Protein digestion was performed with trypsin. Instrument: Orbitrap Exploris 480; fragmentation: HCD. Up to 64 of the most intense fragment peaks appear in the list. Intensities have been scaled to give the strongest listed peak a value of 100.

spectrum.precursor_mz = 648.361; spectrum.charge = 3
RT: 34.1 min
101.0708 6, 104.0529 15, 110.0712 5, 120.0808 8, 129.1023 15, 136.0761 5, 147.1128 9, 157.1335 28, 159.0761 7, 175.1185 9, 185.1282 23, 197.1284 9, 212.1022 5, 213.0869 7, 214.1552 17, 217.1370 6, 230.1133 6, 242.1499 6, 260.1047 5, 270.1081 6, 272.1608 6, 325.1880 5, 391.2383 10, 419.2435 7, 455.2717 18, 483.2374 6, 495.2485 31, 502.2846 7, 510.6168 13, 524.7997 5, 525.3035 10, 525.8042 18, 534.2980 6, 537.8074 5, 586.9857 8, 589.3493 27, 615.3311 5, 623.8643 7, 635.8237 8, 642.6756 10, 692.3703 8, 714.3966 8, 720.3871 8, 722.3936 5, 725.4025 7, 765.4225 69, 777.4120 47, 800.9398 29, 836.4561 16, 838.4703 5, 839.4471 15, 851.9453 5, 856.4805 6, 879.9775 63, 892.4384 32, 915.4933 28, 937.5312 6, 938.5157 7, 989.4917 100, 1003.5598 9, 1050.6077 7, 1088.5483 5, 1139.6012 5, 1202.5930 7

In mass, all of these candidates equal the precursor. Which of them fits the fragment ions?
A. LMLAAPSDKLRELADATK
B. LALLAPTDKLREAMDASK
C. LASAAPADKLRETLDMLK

Result: C, LASAAPADKLRETLDMLK.

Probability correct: 0.99
Assigned peaks: y1 (147.1128); y3 (391.2383); y10++ (623.8643); y13++ (765.4225); y14++ (800.9398); y15++ (836.4561); y16++ (879.9775); y16+++ (586.9857); y17++ (915.4933); b2 (185.1282); b3 (272.1608); y1-H2O (129.1023); b4-H2O (325.1880); a2 (157.1335); int. ASA-H2O (212.1022); int. ASA (230.1133); int. PADKL (525.3035); imm. M (104.0529)